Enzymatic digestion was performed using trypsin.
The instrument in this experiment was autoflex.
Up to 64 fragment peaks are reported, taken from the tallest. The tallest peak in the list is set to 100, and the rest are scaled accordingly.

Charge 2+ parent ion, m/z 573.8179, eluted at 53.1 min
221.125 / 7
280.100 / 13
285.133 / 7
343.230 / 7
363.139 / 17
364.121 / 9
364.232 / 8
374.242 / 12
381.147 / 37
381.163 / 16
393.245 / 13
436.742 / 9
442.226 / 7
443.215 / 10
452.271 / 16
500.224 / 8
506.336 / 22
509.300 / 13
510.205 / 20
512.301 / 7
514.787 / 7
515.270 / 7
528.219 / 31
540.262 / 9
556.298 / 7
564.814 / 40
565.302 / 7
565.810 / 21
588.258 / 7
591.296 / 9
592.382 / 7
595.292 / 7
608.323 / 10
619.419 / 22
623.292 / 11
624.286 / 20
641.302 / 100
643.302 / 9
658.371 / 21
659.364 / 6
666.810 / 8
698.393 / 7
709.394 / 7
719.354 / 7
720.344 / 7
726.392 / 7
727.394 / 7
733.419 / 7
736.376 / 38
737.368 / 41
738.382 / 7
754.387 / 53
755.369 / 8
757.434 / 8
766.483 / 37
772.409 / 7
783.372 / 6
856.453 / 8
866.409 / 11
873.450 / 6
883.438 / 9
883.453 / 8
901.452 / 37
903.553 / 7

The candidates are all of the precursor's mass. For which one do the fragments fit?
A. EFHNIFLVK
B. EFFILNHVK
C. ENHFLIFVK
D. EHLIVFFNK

Option C. Match counts for b and y ions: 6 for A, 2 for B, 12 for C and 1 for D.

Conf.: 0.99
Peak labels: {"b5+": 641.302, "b6+": 754.387, "b6-NH3+": 737.368, "prec-H2O++": 564.814, "b6-H2O+": 736.376, "y6+": 766.483, "b3+": 381.147, "b7+": 901.452, "b4+": 528.219, "y4+": 506.336, "y5+": 619.419, "b5-NH3+": 624.286, "b4-H2O+": 510.205, "b3-H2O+": 363.139, "y7++": 452.271, "y3+": 393.245, "y8++": 509.300, "internal FLI": 374.242, "b5-H2O+": 623.292, "b3-NH3+": 364.121, "b7-H2O+": 883.453, "a4+": 500.224, "internal HF": 285.133, "a6+": 726.392, "b7-H2O++": 442.226, "prec-NH3++": 565.302, "y7+": 903.553}